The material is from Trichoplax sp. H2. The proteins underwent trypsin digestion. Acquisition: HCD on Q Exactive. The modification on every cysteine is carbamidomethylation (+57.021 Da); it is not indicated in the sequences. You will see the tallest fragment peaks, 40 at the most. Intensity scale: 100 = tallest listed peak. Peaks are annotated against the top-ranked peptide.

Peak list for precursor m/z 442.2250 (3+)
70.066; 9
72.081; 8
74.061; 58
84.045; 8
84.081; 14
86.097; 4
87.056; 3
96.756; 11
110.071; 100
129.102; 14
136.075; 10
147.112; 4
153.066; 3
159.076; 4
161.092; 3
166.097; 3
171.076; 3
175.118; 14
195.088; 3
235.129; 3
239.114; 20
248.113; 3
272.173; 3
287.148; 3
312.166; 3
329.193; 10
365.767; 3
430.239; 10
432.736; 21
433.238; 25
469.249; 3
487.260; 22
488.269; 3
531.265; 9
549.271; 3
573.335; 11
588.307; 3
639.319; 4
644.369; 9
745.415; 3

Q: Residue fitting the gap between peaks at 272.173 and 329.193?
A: The gap amounts to 57.020; the matching residue is glycine (G) at residue mass 57.021.

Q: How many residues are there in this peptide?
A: The peptide has 13 residues.

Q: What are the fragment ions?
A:
70.07  immonium P
74.06  immonium T
175.12  y1
235.13  y5-H2O 2+
272.17  y2
287.15  b2-NH3
312.17  y3-NH3
329.19  y3
430.24  y4
469.25  y5-H2O
487.26  y5
531.27  b5-H2O
549.27  b5
588.31  y6

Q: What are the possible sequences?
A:
1. FRGSTTSTGTGPR [very strong]

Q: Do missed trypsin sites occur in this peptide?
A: 1 missed, following R2.

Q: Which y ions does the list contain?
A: y1, y2, y3, y4, y5 and y6.

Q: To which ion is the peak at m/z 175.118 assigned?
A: For m/z 175.118, the assignment is y1: the last residue (R), charge 1+.